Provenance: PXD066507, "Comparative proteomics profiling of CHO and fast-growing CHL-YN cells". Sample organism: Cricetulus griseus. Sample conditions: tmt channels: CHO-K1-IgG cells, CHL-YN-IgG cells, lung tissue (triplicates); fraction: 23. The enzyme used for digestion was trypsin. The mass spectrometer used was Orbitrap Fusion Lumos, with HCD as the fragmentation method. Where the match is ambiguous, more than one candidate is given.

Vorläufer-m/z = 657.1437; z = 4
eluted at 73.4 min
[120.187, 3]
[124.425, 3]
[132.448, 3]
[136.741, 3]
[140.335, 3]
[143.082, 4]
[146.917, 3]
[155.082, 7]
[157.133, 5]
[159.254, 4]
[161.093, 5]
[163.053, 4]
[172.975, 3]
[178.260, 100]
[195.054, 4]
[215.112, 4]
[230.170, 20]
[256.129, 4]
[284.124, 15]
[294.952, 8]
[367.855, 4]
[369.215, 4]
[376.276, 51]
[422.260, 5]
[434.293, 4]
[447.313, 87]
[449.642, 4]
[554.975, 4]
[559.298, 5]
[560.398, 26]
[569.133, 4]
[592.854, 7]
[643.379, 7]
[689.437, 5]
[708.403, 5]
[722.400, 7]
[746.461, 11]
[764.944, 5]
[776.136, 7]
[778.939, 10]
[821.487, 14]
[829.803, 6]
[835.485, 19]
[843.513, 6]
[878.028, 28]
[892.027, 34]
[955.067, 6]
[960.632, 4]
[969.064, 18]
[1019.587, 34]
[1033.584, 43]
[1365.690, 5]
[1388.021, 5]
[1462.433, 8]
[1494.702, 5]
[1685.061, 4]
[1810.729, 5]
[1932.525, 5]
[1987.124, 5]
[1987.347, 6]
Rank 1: STITSREIQTAVRLLLPGELAK[TMT6plex], 0.90
Chemical formula: C113[13C]4H206N31[15N]O35
Explained intensity: 52%
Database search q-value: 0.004
Observed mass: 2624.546 Da
Annotated peaks:
376.28: y1
447.31: y2
560.40: y3
689.44: y4
746.46: y5
843.51: y6
422.26: y6(2+)
559.30: b10(2+)
722.40: b13(2+)
778.94: b14(2+)
835.49: b15(2+)
892.03: b16(2+)
969.06: b18(2+)
1033.58: b19(2+)
161.09: a2
155.08: int. PG
284.12: int. PGE
230.17: whole tag